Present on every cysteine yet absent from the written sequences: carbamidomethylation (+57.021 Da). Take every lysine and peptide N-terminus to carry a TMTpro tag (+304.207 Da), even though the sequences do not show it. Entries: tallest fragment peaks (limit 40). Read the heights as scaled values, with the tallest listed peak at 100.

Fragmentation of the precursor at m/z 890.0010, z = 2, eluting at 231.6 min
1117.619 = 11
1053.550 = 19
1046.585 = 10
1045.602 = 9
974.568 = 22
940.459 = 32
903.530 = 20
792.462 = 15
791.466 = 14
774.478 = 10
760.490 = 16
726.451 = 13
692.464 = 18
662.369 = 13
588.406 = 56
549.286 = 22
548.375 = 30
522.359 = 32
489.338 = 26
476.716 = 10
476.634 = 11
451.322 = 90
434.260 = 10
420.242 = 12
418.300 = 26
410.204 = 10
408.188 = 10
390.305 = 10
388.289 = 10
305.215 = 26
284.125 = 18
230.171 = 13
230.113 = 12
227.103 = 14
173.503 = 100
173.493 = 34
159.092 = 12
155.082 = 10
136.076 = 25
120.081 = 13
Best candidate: DQ[Deamidated]IYDIFQK
Match probability: 0.90
Elemental formula: C70[13C]14H129N13[15N]4O24
Error: +7.1 ppm
Explained intensity: 32%
Source protein: Eukaryotic initiation factor 4A-I (Eif4a1, P60843)
Observed mass: 1777.987 Da
Order taken from the database: Y4-D5, F7-Q8
Ions assigned:
mz,ion
120.081,F immonium
136.076,Y immonium
305.215,intact tag
420.242,b1
451.322,y1
549.286,b2
662.369,b3
726.451,y3
940.459,b5
1053.550,b6
1117.619,y6

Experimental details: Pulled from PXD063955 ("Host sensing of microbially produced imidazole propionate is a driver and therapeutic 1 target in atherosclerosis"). The sample comes from Mus musculus. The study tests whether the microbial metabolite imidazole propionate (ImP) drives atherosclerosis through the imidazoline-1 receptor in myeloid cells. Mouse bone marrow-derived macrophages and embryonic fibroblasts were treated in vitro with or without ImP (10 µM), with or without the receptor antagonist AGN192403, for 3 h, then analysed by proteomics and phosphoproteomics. Proteins were proteolysed with trypsin. Tandem mass spectra were obtained on Orbitrap Fusion by means of HCD fragmentation.